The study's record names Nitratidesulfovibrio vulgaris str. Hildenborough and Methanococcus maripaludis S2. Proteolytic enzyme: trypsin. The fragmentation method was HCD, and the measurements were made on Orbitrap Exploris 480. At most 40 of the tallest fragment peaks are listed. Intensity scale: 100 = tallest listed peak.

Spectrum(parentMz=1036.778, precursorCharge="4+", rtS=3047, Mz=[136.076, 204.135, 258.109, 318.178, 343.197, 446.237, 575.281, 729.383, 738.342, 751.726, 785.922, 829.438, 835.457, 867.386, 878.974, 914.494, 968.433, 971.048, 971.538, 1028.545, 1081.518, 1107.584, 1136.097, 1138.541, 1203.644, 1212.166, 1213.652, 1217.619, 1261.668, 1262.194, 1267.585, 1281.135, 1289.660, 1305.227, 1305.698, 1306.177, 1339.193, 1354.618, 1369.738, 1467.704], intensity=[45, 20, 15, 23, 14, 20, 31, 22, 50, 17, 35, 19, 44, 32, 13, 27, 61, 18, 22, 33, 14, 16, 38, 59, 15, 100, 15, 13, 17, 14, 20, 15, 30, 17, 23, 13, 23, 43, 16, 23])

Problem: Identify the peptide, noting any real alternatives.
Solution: LRELSETKEIEEIVSALDGTGYSGVLSEGLTEYEQNGK
Confidence in the match: 0.90
Other contenders: none

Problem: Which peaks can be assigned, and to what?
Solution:
mz,ion
204.135,y2+ +GK
318.178,y3+ +N
446.237,y4+ +Q
575.281,y5+ +E
738.342,y6+ +Y
867.386,y7+ +E
968.433,y8+ +T
1081.518,y9+ +L
1138.541,y10+ +G
1267.585,y11+ +E
1354.618,y12+ +S
1467.704,y13+ +L
829.438,b7+
729.383,b12++
785.922,b13++ +I
835.457,b14++ +V
878.974,b15++ +S
914.494,b16++ +A
1028.545,b18++ +LD
1107.584,b20++ +GT
1136.097,b21++ +G
1217.619,b22++ +Y
1289.660,b24++ +SG
1339.193,b25++ +V
1281.135,b24-NH3++
258.109,int(EQ)
136.076,imm. Y

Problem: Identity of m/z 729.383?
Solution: Peak at m/z 729.383, assigned b12++: the first 12 residues (LRELSETKEIEE), charge 2+.

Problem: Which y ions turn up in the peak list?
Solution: y2, y3, y4, y5, y6, y7, y8, y9, y10, y11, y12 and y13.